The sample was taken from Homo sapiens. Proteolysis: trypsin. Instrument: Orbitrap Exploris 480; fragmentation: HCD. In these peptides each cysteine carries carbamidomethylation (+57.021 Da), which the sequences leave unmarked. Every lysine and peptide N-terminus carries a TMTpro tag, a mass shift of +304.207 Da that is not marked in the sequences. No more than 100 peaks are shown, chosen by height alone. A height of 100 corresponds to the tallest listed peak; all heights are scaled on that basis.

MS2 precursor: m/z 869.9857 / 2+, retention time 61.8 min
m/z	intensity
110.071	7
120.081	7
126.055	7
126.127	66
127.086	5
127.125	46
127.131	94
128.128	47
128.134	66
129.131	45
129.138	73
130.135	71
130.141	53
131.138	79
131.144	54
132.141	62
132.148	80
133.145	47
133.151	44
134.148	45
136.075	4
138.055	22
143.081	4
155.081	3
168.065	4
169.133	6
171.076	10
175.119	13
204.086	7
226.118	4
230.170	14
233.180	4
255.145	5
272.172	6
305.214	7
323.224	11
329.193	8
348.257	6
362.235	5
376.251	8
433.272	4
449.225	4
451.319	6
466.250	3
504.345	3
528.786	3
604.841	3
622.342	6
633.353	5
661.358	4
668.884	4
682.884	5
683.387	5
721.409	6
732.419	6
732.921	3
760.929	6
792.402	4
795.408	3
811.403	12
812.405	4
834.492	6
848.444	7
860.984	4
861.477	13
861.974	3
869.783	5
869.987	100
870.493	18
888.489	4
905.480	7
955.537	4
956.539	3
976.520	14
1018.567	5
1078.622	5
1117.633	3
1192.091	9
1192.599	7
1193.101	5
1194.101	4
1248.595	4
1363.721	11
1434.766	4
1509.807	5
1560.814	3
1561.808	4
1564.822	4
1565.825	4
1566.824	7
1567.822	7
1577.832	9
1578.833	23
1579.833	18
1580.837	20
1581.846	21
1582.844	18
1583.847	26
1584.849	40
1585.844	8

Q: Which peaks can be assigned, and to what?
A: y1 = 175.119; y2 = 272.172; y3 = 329.193; y4 = 466.250; y6 = 622.342; y7 = 721.409; y8 = 834.492; y10 = 1078.622; y13 = 1363.721; b1 = 376.251; b2 = 433.272; b4 = 661.358; b5 = 792.402; b6 = 905.480; b7 = 1018.567; b8 = 1117.633; y2-17 = 255.145; y4-17 = 449.225; a1 = 348.257; prec-18(2+) = 860.984; prec-17(2+) = 861.477; prec(2+) = 869.987; imm H = 110.071; intact tag = 305.214; tag reporter = 126.127; tag reporter = 127.125; tag reporter = 127.131; tag reporter = 128.128; tag reporter = 128.134; tag reporter = 129.131; tag reporter = 129.138; tag reporter = 130.135; tag reporter = 130.141; tag reporter = 131.138; tag reporter = 131.144; tag reporter = 132.141; tag reporter = 132.148; tag reporter = 133.145; tag reporter = 133.151; tag reporter = 134.148; prec-17(2+) iso1 = 861.974; prec(2+) iso1 = 870.493

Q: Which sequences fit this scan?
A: AGNNMLLVGVHGPR
Confidence: 99%

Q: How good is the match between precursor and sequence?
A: By calculation the m/z is 869.9889, which means an error of -3.7 ppm.

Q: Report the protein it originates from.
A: Filamin-A (FLNA, P21333), residues 2585 to 2598.